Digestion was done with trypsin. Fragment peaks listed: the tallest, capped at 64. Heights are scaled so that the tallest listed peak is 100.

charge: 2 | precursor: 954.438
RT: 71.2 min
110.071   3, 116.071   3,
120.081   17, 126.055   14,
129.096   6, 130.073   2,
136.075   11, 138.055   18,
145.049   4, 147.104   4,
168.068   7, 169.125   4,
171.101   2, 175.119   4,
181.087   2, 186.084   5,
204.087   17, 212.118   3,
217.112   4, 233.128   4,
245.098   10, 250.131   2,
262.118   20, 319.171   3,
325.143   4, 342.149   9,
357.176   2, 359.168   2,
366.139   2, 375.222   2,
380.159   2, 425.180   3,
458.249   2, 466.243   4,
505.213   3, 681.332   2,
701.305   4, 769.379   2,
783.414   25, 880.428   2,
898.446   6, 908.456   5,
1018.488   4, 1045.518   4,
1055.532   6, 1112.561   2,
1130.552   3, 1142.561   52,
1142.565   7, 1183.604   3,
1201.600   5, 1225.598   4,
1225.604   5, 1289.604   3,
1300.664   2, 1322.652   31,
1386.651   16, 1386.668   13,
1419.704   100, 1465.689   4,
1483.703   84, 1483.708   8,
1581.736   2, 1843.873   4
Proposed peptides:
1) FNYPPM(+15.99)PFDGFLFGSR, probability 99%
Modifications: oxidation on M6
Chemical formula: C92H122N20O23S
Calculated monoisotopic mass: 1906.8712 Da
Explained intensity: 66%
Cleavages seen: 11 of 15
Neutral mass: 1906.861 Da
Assignments: 175.119 is y1, 319.171 is y3, 466.243 is y4, 783.414 is y7, 898.446 is y8, 1045.518 is y9, 1142.561 is y10, 1289.604 is y11, 1386.651 is y12, 1483.703 is y13, 262.118 is b2, 425.180 is b3, 880.428 is y8-H2O, 1225.598 is y11-CH4SO, 1322.652 is y12-CH4SO, 1419.704 is y13-CH4SO, 1465.689 is y13-H2O, 505.213 is b4-NH3, 342.149 is int. PPM(+15.99), 120.081 is imm F, 136.075 is imm Y